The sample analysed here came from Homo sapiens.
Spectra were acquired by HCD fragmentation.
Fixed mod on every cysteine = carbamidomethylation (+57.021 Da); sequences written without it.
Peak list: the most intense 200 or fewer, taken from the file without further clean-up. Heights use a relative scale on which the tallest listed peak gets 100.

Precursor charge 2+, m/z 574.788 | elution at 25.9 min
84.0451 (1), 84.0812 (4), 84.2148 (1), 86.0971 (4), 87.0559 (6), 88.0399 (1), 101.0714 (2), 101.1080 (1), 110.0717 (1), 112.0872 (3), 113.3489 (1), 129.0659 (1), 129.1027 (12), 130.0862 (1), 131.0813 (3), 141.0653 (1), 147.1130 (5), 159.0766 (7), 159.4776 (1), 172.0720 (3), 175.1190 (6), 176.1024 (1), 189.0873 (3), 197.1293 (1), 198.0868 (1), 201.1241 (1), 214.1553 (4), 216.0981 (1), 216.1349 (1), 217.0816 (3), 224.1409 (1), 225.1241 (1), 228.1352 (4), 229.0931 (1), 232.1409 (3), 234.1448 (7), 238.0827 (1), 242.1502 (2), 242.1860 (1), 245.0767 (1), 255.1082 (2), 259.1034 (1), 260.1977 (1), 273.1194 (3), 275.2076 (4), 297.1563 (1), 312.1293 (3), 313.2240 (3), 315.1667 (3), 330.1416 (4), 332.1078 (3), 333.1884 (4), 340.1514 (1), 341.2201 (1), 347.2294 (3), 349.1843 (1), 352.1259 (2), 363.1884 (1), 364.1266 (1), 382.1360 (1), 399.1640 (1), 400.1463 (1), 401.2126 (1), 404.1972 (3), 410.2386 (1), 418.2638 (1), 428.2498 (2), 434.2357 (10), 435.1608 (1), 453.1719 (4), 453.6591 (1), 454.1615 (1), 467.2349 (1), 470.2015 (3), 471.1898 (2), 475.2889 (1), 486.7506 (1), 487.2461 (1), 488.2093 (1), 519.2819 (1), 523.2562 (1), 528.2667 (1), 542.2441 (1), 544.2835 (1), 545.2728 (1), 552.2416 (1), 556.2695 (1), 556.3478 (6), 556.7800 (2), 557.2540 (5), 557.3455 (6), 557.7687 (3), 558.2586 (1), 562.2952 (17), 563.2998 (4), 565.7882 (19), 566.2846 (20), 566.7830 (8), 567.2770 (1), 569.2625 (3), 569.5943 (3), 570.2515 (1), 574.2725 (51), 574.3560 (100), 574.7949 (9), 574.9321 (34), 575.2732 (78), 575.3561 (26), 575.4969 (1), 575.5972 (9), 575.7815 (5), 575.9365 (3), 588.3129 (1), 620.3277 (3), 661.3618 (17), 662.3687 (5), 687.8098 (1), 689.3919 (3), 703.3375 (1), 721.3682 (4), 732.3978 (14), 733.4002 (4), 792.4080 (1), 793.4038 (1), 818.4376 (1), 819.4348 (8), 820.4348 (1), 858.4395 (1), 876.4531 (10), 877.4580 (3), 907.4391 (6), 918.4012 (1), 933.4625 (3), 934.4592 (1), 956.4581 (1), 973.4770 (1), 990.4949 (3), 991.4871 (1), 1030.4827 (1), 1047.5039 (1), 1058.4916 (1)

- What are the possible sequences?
  TGNGSAVQTTGR
How sure: very high

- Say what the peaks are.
  84.05 imm(Q-NH3), 87.06 imm(N), 101.07 imm(Q), 112.09 imm(R-NH3), 131.08 a2, 141.07 b2-H2O, 159.08 b2, 172.07 internal GN, 175.12 y1, 198.09 internal GSA-H2O, 216.10 internal GSA, 228.14 internal VQ, 229.09 internal GNG, 232.14 y2, 255.11 b3-H2O, 259.10 internal NGS, 273.12 b3, 312.13 b4-H2O, 315.17 internal GSAV, 330.14 b4, 333.19 y3, 399.16 b5-H2O, 400.15 b5-NH3, 401.21 y8-H2O++, 434.24 y4, 470.20 b6-H2O, 486.75 y10-H2O++, 488.21 b6, 544.28 y5-H2O, 545.27 y5-NH3, 562.30 y5, 563.30 y5 13C, 569.26 b7-H2O, 570.25 b7-NH3, 661.36 y6, 662.37 y6 13C, 732.40 y7, 733.40 y7 13C, 819.43 y8, 820.43 y8 13C, 858.44 y9-H2O, 876.45 y9, 877.46 y9 13C, 973.48 y10-NH3, 990.49 y10, 1030.48 y11-NH3

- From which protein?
  Zinc finger protein 521 (ZNF521, Q96K83), residues 1046 to 1057.